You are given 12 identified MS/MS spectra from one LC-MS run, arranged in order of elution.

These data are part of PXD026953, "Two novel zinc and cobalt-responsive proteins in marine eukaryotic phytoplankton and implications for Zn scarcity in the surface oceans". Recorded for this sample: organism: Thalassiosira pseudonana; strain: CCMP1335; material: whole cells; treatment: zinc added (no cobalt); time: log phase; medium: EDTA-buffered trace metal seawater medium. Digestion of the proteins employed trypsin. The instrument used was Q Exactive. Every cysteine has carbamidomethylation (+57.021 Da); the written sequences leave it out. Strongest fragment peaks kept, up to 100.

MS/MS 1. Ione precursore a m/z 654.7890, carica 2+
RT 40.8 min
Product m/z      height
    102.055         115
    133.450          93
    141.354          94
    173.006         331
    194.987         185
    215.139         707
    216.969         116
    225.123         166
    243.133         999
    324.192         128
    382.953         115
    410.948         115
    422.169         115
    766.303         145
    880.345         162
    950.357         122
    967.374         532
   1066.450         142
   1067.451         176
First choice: ELVSNSADACDK (0.90)
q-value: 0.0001; Order not fixed by the main ion series: E1-L2, S6-A9, C10-K12
Annotated peaks: 102.055 a1, 215.139 a2, 225.123 b2-H2O, 243.133 b2, 324.192 b3-H2O, 422.169 y3, 766.303 y7, 880.345 y8, 950.357 y9-NH3, 967.374 y9, 1066.450 y10, 1067.451 y10 isotope

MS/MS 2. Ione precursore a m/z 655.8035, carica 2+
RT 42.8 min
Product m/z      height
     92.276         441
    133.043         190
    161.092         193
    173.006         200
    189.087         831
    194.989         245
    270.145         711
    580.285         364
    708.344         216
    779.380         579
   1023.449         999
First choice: STVDEAQQNYR (0.99)
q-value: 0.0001; Order not fixed by the main ion series: S1-T2, D4-E5, Q8-R11
Annotated peaks: 161.092 a2, 189.087 b2, 270.145 b3-H2O, 580.285 y4, 708.344 y5, 779.380 y6, 1023.449 y8

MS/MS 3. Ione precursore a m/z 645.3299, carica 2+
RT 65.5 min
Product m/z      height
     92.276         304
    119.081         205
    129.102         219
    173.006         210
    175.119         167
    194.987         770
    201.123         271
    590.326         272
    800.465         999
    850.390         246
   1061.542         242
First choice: VETCPISGTVAR (0.90)
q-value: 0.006; Order not fixed by the main ion series: V1-E2, T3-C4, P5-I6, S7-A11
Annotated peaks: 175.119 y1, 201.123 a2, 590.326 y6, 800.465 y8, 1061.542 y10

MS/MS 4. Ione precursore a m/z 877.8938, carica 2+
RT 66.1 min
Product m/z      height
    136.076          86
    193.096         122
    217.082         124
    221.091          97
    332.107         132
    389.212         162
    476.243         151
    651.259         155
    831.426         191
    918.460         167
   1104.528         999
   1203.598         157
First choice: GYDTDVGESGGQLSGGQK (0.90)
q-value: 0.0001; Order not fixed by the main ion series: G1-Y2, D3-D5, G7-E8, G10-L13, G15-K18
Annotated peaks: 136.076 immonium Y, 193.096 a2, 217.082 int. DT, 221.091 b2, 332.107 int. DTD, 389.212 y4, 476.243 y5, 651.259 b6, 831.426 y9, 918.460 y10, 1104.528 y12, 1203.598 y13

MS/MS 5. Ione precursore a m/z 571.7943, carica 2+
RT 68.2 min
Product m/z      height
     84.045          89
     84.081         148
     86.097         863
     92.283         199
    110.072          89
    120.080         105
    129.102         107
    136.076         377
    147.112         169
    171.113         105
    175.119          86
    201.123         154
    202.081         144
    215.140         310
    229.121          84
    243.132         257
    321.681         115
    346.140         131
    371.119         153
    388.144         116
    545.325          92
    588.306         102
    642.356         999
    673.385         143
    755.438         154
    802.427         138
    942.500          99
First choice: SNGEIPEGAIR (0.90)
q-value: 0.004; Order not fixed by the main ion series: S1-N2, G3-E4, P6-I10
Annotated peaks: 84.045 immonium E-H2O, 86.097 immonium L/I, 175.119 y1, 202.081 b2, 215.140 int. EI-CO, 243.132 int. EI, 321.681 y6 2+, 371.119 b4-NH3, 388.144 b4, 642.356 y6, 755.438 y7

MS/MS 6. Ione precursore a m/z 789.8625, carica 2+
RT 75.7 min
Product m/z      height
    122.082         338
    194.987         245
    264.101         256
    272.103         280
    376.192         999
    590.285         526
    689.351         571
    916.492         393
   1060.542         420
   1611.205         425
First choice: GTMDNGSGGIVDVSNR (0.90)
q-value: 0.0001; Order not fixed by the main ion series: G1-N5, G6-S7, G8-I10, D12-V13, S14-R16
Annotated peaks: 272.103 b3-H2O, 376.192 y3, 590.285 y5, 689.351 y6, 916.492 y9, 1060.542 y11

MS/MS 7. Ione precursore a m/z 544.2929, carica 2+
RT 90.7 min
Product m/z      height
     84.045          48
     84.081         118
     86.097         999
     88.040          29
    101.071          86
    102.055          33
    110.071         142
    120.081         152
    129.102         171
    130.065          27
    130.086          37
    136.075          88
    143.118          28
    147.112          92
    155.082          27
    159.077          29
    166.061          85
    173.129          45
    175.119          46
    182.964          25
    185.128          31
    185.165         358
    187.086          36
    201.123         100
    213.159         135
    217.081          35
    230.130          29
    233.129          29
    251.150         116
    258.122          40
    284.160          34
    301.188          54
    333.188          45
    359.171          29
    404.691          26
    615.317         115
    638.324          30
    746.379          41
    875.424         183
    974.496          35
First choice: IVEADQVWK (0.99)
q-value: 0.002; Order not fixed by the main ion series: A4-V7
Annotated peaks: 84.045 immonium E-H2O, 84.081 immonium K-NH3, 86.097 immonium L/I, 88.040 immonium D, 101.071 immonium Q, 102.055 immonium E, 129.102 y1-H2O, 130.086 y1-NH3, 147.112 y1, 185.165 a2, 213.159 b2, 333.188 y2, 746.379 y6, 875.424 y7, 974.496 y8

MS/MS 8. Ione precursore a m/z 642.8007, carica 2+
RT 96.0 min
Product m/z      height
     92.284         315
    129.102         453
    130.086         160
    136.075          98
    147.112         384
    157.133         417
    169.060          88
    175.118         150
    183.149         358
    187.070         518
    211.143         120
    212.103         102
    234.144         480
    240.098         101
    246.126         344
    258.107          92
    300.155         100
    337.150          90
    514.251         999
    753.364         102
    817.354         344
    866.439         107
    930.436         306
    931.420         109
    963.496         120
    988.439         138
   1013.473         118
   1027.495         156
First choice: EGAPLCM[+15.9949]YISK (0.99)
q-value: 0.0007; Order not fixed by the main ion series: E1-G2, C6-I9
Annotated peaks: 129.102 y1-H2O, 130.086 y1-NH3, 136.075 immonium Y, 147.112 y1, 169.060 b2-H2O, 183.149 int. PL-CO, 187.070 b2, 211.143 int. PL, 234.144 y2, 240.098 b3-H2O, 258.107 b3, 337.150 b4-H2O, 514.251 y8 2+, 817.354 y6, 866.439 y7-CH4SO, 930.436 y7, 963.496 y8-CH4SO, 1027.495 y8

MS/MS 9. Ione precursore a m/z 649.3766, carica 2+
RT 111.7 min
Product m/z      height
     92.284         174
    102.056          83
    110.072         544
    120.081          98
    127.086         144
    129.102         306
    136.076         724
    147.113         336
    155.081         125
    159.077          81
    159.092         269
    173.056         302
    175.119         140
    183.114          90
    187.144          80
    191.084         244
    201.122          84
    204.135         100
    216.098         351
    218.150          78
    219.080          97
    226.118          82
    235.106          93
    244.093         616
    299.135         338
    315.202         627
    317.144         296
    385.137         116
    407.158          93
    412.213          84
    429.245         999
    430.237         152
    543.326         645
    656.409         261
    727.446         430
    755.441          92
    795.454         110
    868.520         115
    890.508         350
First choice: TNTILNIVPQGK (0.99)
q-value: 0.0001; Order not fixed by the main ion series: T1-N2, N6-V8, P9-Q10
Annotated peaks: 129.102 y1-H2O, 147.113 y1, 204.135 y2, 216.098 b2, 299.135 b3-H2O, 317.144 b3, 412.213 b4-H2O, 429.245 y4, 430.237 b4, 755.441 y7, 868.520 y8

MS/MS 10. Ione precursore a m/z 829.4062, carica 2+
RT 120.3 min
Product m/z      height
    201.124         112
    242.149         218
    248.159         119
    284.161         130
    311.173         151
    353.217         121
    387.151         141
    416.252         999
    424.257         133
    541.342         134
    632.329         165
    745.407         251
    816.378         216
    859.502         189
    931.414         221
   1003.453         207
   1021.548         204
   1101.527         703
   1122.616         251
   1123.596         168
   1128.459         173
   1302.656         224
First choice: DTSTMTYIITDPATK (0.90)
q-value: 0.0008; Order not fixed by the main ion series: D1-M5, Y7-I8, T10-D11, P12-A13, T14-K15
Annotated peaks: 248.159 y2, 387.151 b4-H2O, 416.252 y4, 632.329 y6, 745.407 y7, 1021.548 y9, 1122.616 y10

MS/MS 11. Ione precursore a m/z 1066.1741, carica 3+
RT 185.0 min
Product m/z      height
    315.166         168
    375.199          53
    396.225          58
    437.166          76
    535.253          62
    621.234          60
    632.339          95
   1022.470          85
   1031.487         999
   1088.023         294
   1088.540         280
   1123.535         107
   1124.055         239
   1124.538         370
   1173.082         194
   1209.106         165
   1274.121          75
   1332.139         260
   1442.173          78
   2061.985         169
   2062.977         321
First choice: GGVTGYDMAVALPGLQSGEEGDAELFKENNK (0.90)
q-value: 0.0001; Order not fixed by the main ion series: G1-T4, G5-Y6, M8-A9, P13-F26, K27-E28, N29-K31
Annotated peaks: 315.166 b4, 375.199 y3, 396.225 int. PGLQ, 437.166 int. TGYD, 535.253 b6, 632.339 y5, 1022.470 b11, 1031.487 y19 2+, 1088.023 y20 2+, 1123.535 y21 2+, 1173.082 y22 2+, 1274.121 y24 2+, 2061.985 y19, 2062.977 y19 isotope

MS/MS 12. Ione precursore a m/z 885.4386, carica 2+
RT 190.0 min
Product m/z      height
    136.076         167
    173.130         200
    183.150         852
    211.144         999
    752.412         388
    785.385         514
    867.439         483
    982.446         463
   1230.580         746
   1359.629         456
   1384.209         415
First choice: TVPLETFDDYPFLGR (0.90)
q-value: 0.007; Order not fixed by the main ion series: T1-V2, P3-L4, T6-D8, Y10-R15
Annotated peaks: 136.076 immonium Y, 173.130 a2, 183.150 int. PL-CO, 211.144 int. PL, 752.412 y6, 785.385 y13 2+, 867.439 y7, 1230.580 y10, 1359.629 y11